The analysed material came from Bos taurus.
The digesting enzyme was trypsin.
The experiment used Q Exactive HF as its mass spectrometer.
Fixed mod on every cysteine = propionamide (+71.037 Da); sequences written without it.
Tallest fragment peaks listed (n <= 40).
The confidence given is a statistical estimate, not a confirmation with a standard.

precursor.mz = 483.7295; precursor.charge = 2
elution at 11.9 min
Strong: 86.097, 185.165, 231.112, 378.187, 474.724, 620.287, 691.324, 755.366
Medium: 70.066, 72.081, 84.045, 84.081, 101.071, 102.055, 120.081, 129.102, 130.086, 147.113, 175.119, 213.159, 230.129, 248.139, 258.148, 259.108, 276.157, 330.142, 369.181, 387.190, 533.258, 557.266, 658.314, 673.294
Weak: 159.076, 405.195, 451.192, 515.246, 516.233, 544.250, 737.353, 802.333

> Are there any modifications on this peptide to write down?
None.

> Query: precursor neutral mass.
Using (m/z − 1.00728) × 2, the mass is 965.444 Da.

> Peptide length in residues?
The peptide is 8 residues long.

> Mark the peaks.
147.113 = y_1 | 276.157 = y_2 | 405.195 = y_3 | 533.258 = y_4 | 620.287 = y_5 | 691.324 = y_6 | 129.102 = y_1-H2O | 130.086 = y_1-NH3 | 258.148 = y_2-H2O | 387.190 = y_3-H2O | 515.246 = y_4-H2O | 516.233 = y_4-NH3 | 259.108 = b_2-NH3 | 330.142 = b_3-NH3 | 544.250 = b_5-H2O | 673.294 = b_6-H2O | 802.333 = b_7-H2O | 101.071 = a_1 | 248.139 = a_2 | 474.724 = parent-H2O^2 | 159.076 = int(AS) | 84.045 = immonium E-H2O | 84.081 = immonium K-NH3 | 102.055 = immonium E | 120.081 = immonium F

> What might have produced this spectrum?
QFASQEEK
Confidence: high

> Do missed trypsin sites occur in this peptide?
No, none.

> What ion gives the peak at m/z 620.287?
The m/z 620.287 peak is y_5, meaning the last 5 residues (SQEEK), charge 1+.

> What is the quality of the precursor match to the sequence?
m/z (calc) = 483.7300; error = -1.0 ppm.

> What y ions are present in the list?
y1, y2, y3, y4, y5 and y6.